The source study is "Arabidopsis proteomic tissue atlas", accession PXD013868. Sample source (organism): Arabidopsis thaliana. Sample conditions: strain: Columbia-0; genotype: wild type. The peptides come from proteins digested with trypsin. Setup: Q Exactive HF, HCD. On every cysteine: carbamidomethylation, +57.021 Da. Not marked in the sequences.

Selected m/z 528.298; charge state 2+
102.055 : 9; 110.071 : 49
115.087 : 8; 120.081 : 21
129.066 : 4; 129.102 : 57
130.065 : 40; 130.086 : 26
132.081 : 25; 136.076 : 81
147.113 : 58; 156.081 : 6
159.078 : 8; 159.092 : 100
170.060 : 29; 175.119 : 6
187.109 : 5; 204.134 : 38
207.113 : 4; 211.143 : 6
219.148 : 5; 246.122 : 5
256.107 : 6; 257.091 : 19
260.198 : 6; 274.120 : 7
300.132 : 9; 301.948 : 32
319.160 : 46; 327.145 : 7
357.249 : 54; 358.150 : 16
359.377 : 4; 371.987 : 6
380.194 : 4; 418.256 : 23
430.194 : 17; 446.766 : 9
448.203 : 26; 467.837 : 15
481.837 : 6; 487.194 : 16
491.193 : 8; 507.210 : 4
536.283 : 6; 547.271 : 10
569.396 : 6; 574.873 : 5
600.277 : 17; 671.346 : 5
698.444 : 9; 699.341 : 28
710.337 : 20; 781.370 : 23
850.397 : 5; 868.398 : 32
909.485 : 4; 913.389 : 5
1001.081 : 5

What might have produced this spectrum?
YGHEIVPLK [firm]

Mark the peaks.
102.055	E immonium
110.071	H immonium
129.102	y1-H2O
130.086	y1-NH3
136.076	Y immonium
147.113	y1
260.198	y2
357.249	y3
358.150	b3
380.194	int(HEI)
418.256	y7^2
446.766	y8^2
487.194	b4
569.396	y5
600.277	b5
671.346	a6
698.444	y6
699.341	b6
909.485	b8
Another precursor seems to contribute: WSAYVEDGK (2+, m/z 527.75): y2 204.134, b2 274.120, y3 319.160, y4 448.203, y5 547.271, y6 710.337, y7 781.370, y8 868.398